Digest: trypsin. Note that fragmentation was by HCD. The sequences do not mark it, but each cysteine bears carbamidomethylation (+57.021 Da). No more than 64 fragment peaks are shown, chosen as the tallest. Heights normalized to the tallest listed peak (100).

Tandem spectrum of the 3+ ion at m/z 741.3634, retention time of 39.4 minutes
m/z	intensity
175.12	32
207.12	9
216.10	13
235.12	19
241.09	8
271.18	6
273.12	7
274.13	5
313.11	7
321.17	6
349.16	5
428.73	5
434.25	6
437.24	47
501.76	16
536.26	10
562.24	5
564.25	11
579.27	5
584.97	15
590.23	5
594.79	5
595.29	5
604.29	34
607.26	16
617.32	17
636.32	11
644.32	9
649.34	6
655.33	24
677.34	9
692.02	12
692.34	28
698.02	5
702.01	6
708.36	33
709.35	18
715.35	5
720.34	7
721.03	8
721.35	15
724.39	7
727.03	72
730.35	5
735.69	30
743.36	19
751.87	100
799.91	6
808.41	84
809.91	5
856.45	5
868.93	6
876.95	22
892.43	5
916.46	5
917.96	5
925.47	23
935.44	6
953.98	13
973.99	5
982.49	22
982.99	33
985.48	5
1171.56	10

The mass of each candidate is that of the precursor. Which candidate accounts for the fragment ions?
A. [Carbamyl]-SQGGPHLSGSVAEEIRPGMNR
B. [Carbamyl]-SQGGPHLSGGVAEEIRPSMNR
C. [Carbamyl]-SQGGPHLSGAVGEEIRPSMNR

(C)
b and y ions with a match: 11 for A, 14 for B and 17 for C.

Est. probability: 99%
Interpreted peaks: y1 175.12; int. PH-CO 207.12; int. SGA 216.10; int. PH 235.12; b2-H2O 241.09; int. GGPH 349.16; y7-NH3 2+ 428.73; y7 2+ 437.24; y8 2+ 501.76; a6 579.27; b6-NH3 590.23; y10 2+ 594.79; y10 2+ isotope 595.29; y5 604.29; b6 607.26; y18 3+ 636.32; y11 2+ 644.32; y19 3+ 655.33; a7 692.34; y20 3+ 698.02; y13 2+ 708.36; b7 720.34; p-NH3 3+ 735.69; y6-NH3 743.36; y14 2+ 751.87; y15-NH3 2+ 799.91; y15 2+ 808.41; b16 2+ 809.91; y7-NH3 856.45; y16 2+ 876.95; y17-H2O 2+ 916.46; y17 2+ 925.47; b10 935.44; y18 2+ 953.98; y19-NH3 2+ 973.99; y19 2+ 982.49; y19 2+ isotope 982.99; y10-NH3 1171.56